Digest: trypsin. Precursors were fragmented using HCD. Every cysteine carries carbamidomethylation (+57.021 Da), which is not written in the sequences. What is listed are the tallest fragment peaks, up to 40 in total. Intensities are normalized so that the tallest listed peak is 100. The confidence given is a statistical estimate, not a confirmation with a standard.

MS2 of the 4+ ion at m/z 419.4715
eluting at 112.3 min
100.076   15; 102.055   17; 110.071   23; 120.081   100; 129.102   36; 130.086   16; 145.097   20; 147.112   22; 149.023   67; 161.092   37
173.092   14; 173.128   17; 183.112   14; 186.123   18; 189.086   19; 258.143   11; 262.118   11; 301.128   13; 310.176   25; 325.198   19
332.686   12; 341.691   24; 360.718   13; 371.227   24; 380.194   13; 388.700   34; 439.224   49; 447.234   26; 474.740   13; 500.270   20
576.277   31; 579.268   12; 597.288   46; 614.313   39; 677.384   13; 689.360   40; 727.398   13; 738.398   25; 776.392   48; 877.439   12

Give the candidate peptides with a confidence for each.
{"KELENLATSLEHYK": 0.99}

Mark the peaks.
[(147.112, "y1 +K"), (310.176, "y2 +Y"), (447.234, "y3 +H"), (576.277, "y4 +E"), (689.360, "y5 +L"), (776.392, "y6 +S"), (388.700, "y6²⁺"), (877.439, "y7 +T"), (439.224, "y7²⁺"), (474.740, "y8²⁺ +A"), (258.143, "b2 +KE"), (371.227, "b3 +L"), (500.270, "b4 +E"), (614.313, "b5 +N"), (727.398, "b6 +L"), (129.102, "y1-H2O"), (130.086, "y1-NH3"), (597.288, "b5-NH3"), (145.097, "int. AT-CO"), (161.092, "int. TS-CO"), (173.092, "int. AT"), (189.086, "int. TS"), (301.128, "int. HY"), (380.194, "int. LEH"), (102.055, "imm E"), (110.071, "imm H")]

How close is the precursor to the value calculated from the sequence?
Calculation gives m/z 419.4729, hence an error of -3.3 ppm.

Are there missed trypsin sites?
Yes: after K1 (1 in all).

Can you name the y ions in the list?
y1, y2, y3, y4, y5, y6, y7 and y8.